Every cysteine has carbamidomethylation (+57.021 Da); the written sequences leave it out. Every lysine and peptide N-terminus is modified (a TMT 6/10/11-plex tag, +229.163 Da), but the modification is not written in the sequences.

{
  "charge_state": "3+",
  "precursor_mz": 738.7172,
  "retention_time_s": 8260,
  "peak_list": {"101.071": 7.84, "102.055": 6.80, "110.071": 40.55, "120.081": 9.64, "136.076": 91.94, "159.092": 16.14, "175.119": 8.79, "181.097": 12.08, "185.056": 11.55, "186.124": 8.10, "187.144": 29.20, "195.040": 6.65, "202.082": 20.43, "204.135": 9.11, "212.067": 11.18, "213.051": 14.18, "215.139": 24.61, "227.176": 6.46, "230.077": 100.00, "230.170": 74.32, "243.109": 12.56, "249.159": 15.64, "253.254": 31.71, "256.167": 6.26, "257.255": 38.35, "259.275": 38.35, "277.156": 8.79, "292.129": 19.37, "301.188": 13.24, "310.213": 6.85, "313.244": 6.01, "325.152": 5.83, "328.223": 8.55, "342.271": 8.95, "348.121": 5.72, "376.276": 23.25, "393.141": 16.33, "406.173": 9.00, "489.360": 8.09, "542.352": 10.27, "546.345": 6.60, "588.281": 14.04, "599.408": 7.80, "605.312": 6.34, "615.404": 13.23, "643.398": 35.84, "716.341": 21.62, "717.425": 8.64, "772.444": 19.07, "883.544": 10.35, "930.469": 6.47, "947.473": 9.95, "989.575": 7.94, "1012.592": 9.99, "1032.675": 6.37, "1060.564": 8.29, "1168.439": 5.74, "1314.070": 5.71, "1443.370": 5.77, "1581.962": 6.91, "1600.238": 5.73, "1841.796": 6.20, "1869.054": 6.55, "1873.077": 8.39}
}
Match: GGEDQLTSHLDDLLSQTR, 0.90
Modifications: only the fixed ones; Chemical formula: C89[13C]4H153N26[15N]O35; Precursor error: +7.7 ppm; Intensity explained: 20%; Bond coverage: 7 of 17; Protein match: Signal recognition particle subunit SRP68 (MGAL_10B033792, A0A8B6H4W1); Residues: 244-261; Taxon: Mytilus galloprovincialis; Neutral mass: 2213.130 Da
Assignments:
tag ion 230.17
H immonium 110.07
b(5) 716.34
b(4) 588.28
y(8) 947.47
y(1) 175.12
y(6) 717.43
y(9) 1060.56
Q immonium 101.07
E immonium 102.06
b(7) 930.47

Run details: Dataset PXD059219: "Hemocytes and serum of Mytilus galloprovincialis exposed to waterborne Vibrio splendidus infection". Sample from Mytilus galloprovincialis. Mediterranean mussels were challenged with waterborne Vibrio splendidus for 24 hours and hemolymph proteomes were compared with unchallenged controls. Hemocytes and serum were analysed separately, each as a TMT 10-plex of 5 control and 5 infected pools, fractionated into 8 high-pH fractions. The sample: run type: fraction series; material: hemocytes; tmt mix: 5 control and 5 Vibrio splendidus infected pools; fraction: high pH fraction 4. Proteins were digested with trypsin. Note that the instrument was LTQ Orbitrap Elite.